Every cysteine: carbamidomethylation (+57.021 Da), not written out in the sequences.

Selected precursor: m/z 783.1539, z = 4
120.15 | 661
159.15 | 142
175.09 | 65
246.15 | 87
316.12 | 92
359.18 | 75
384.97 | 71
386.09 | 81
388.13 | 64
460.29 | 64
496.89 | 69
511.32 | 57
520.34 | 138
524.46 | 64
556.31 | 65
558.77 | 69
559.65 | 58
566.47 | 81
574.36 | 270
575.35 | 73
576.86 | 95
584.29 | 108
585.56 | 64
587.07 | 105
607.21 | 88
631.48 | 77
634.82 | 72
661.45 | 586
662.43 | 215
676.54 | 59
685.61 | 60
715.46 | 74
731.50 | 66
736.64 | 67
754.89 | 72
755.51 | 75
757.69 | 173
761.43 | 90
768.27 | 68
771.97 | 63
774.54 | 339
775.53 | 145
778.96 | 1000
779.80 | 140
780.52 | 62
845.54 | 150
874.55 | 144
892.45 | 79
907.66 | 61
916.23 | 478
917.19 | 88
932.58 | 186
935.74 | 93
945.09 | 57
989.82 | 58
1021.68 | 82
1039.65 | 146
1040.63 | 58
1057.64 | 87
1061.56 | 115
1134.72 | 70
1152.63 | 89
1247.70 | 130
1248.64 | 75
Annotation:
  120.15 imm. F
  159.15 imm. W
  175.09 y1
  246.15 y2
  359.18 y3
  460.29 y4
  520.34 b10 2+
  556.31 y5-H2O
  574.36 y5
  575.35 y5 M+1
  576.86 b11 2+
  661.45 y6
  662.43 y6 M+1
  761.43 b8-H2O
  774.54 y7
  775.53 y7 M+1
  778.96 p-H2O 4+
  845.54 y8
  874.55 b9-H2O
  892.45 b9
  916.23 y18 2+
  932.58 y9
  989.82 y19 2+
  1039.65 b10
  1040.63 b10 M+1
  1061.56 y10
  1152.63 b11
  1247.70 y11
  1248.64 y11 M+1
Proposed peptide: VFGSTEGTIFLFPASGTGIWESALSNTLAR [firm, 99%]
Modified residues: none
Monoisotopic mass: 3128.5819 Da
Error: +1.5 ppm
Intensity explained: 68%
Source protein: Serine--glyoxylate aminotransferase (KEC54_10185, A0AAX3WMZ9)
Residues: 54-83
Taxon: Methylorubrum extorquens
Neutral mass: 3128.586 Da
Stretches of unproven order: V1-I9, P13-I19

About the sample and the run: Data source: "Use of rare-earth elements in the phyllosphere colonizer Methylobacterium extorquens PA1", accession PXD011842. Taxonomy: Methylorubrum extorquens PA1. Conditions of this sample: strain: PA1; material: bacterial cells. Enzyme used for proteolysis: trypsin. Setup: Orbitrap Fusion, HCD. Fragment m/z values are accurate only to about 0.5.